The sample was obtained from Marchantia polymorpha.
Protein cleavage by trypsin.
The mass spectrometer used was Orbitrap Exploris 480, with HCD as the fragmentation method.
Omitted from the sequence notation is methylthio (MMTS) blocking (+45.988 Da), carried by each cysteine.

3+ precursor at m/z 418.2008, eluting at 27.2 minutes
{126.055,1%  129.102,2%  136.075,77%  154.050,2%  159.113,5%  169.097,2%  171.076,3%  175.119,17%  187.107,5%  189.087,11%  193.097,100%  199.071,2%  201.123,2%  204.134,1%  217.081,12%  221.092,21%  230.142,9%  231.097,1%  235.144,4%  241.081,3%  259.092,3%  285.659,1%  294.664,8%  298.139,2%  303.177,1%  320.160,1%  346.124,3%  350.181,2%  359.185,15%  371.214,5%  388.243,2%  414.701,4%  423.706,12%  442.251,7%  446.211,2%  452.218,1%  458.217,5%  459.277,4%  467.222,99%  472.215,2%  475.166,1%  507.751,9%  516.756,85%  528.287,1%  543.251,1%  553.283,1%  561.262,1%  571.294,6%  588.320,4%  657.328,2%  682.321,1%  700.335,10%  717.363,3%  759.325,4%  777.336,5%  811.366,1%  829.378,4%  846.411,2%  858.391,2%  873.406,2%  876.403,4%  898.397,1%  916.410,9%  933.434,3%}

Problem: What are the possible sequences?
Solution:
#1 GYVSEEEAGRR [99%]

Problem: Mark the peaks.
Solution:
* 136.075 = imm. Y
* 159.113 = int(VS-CO)
* 169.097 = int(VS-H2O)
* 175.119 = y1+
* 187.107 = int(VS)
* 189.087 = int(SE-CO)
* 193.097 = a2+
* 199.071 = int(SE-H2O)
* 217.081 = int(SE)
* 221.092 = b2+
* 230.142 = y4++
* 231.097 = int(EE-CO)
* 241.081 = int(EE-H2O)
* 259.092 = int(EE)
* 285.659 = y5-H2O++
* 294.664 = y5++
* 320.160 = b3+
* 346.124 = int(SEE)
* 350.181 = y6-H2O++
* 359.185 = y6++
* 371.214 = y3-NH3+
* 388.243 = y3+
* 414.701 = y7-H2O++
* 423.706 = y7++
* 442.251 = y4-NH3+
* 458.217 = y8-H2O++
* 459.277 = y4+
* 467.222 = y8++
* 475.166 = int(SEEE)
* 507.751 = y9-H2O++
* 516.756 = y9++
* 571.294 = y5-NH3+
* 588.320 = y5+
* 700.335 = y6-NH3+
* 717.363 = y6+
* 829.378 = y7-NH3+
* 846.411 = y7+
* 916.410 = y8-NH3+
* 933.434 = y8+

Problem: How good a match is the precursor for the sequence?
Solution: Error -3.0 ppm vs. calculated m/z 418.2021.